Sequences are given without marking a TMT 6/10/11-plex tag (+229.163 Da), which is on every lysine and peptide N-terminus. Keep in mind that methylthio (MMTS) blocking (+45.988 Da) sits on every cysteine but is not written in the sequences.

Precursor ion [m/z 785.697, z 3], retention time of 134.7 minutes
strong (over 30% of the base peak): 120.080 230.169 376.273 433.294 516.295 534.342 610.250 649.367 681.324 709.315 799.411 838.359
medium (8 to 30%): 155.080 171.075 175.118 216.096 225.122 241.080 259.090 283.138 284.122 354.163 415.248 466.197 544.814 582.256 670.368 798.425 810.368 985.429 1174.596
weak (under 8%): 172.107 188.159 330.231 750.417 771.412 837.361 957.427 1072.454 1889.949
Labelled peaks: 376.273 (y1 +K), 433.294 (y2 +G), 534.342 (y3 +T), 649.367 (y4 +D), 750.417 (y5 +T), 466.197 (b2 +SC), 610.250 (b4 +SG), 709.315 (b5 +V), 838.359 (b6 +E), 985.429 (b7 +F), 1072.454 (b8 +S), 582.256 (a4), 681.324 (a5), 810.368 (a6), 957.427 (a7), 216.096 (NT internal), 120.080 (imm. F), 230.169 (whole tag)
Call: SCSGVEFSTSGSSNTDTGK
How sure: 0.99
Elemental formula: C89[13C]8H157N23[15N]2O38S2 | Theoretical neutral mass: 2354.0772 Da | Bond coverage: 11 of 18 | Measured neutral mass: 2354.069 Da | Residues the ladder does not order: S1-C2, S3-G4, T9-N14

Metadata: The study's record names Mus musculus and Rattus norvegicus. Cleaved with trypsin. Instrument | Q Exactive HF.